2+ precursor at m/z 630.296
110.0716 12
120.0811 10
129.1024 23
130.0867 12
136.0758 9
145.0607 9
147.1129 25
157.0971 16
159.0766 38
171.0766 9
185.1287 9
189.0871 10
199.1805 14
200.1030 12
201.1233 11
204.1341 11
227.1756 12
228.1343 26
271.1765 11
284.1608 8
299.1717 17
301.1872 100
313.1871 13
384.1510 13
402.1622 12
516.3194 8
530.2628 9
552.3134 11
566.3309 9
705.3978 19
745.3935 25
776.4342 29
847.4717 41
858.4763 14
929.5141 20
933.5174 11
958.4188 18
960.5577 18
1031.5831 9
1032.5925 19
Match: STLSTYLEDCK (very likely, 90%)
PTMs: none
Bond coverage: 3 of 10
Taxon: Mus musculus
Observed mass: 1258.577 Da
Order not shown by the fragments: S1-T2, S4-C10
What each peak is: 129.1024 -> y1-H2O | 130.0867 -> y1-NH3 | 136.0758 -> imm(Y) | 147.1129 -> y1 | 171.0766 -> b2-H2O | 189.0871 -> b2 | 284.1608 -> b3-H2O | 958.4188 -> y8

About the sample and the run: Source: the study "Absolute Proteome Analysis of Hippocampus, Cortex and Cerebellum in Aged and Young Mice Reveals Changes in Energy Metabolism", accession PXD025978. Biological source: Mus musculus. Sample conditions: strain: C57BL/10J; extract: SDS lysate, MED FASP LysC and trypsin digest. The peptides result from digestion with trypsin. Instrument = Q Exactive HF; fragmentation = HCD.